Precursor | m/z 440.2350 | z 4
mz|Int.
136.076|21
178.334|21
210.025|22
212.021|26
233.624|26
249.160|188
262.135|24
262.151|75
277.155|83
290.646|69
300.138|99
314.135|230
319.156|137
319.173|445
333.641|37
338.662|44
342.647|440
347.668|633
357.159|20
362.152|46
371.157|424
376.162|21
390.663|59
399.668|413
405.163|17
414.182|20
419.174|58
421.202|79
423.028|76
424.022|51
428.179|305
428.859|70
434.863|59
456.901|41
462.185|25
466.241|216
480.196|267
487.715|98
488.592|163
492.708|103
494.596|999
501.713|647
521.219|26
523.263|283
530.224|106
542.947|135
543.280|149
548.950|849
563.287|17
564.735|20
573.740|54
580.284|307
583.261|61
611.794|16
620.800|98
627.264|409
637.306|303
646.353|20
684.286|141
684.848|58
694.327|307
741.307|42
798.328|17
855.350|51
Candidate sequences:
1. IYIKDENVHTNANVK	very weak, 35%
Neutral mass: 1756.911 Da
Annotation: {"136.076": "immonium Y", "249.160": "a2", "277.155": "b2", "456.901": "y12^3+", "494.596": "y13^3+", "548.950": "y14^3+", "563.287": "y10^2+", "611.794": "y11-H2O^2+", "620.800": "y11^2+", "646.353": "y6", "684.848": "y12^2+"}

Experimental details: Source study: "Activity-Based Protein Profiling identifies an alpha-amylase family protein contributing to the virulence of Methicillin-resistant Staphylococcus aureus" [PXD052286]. Derived from Staphylococcus aureus. Sample details: strain: USA300 JE2; material: cells; medium: tryptic soy agar with 100 mM MgCl2; time: 24 h growth; extract: streptavidin enrichment of probe-labelled proteins. The protease used was trypsin. Spectra were recorded on LTQ Orbitrap using CID fragmentation.